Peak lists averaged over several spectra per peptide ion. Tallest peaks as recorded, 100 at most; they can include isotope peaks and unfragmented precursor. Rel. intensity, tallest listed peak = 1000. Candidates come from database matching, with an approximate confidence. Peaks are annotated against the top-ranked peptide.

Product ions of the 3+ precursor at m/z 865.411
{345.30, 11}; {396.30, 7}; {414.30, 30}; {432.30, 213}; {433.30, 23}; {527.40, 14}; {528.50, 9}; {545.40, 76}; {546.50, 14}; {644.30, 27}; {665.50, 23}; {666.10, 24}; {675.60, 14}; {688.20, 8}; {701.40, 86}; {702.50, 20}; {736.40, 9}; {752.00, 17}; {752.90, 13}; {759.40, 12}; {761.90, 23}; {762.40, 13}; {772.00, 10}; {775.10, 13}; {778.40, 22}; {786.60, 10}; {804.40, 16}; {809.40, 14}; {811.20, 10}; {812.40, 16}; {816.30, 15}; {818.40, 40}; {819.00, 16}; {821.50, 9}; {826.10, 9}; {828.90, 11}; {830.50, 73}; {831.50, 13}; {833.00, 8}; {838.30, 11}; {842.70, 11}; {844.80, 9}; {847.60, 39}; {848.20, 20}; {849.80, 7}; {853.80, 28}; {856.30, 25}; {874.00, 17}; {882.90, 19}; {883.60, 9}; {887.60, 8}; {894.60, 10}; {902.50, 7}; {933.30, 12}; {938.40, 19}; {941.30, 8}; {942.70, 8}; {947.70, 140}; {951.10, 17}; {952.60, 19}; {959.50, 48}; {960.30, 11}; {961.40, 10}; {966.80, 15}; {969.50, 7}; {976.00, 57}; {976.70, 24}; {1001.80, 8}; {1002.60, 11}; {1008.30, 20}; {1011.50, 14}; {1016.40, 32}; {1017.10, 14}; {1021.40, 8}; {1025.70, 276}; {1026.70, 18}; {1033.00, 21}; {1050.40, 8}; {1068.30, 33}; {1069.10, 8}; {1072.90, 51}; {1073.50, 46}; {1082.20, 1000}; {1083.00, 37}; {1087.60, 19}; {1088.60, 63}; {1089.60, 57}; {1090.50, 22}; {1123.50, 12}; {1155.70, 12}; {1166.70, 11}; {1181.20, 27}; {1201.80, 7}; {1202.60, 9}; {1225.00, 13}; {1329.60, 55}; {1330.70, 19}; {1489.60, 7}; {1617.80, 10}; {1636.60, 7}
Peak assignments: 414.30 y4-H2O, 432.30 y4, 433.30 y4 isotope, 545.40 y5, 546.50 y5 isotope, 644.30 y6, 666.10 y12^2, 701.40 y7, 702.50 y7 isotope, 761.90 b13^2, 818.40 b14^2, 830.50 y8, 831.50 y8 isotope, 947.70 b16^2, 959.50 y9, 976.00 b17^2, 1025.70 b18^2, 1082.20 b19^2, 1181.20 b21^2
Match: FDPSVEQAM(+15.99)KDEEIEEGVLPTSK, 99%
Molecular formula: C111H176N26O43S
Theoretical neutral mass: 2593.2105 Da
Share of listed intensity explained: 62%
Bonds covered: 9 of 22
Organism: Schizosaccharomyces pombe

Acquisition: The biological material was derived from Schizosaccharomyces pombe. Fragmentation used: CID. Fragment tolerance: 0.5 m/z.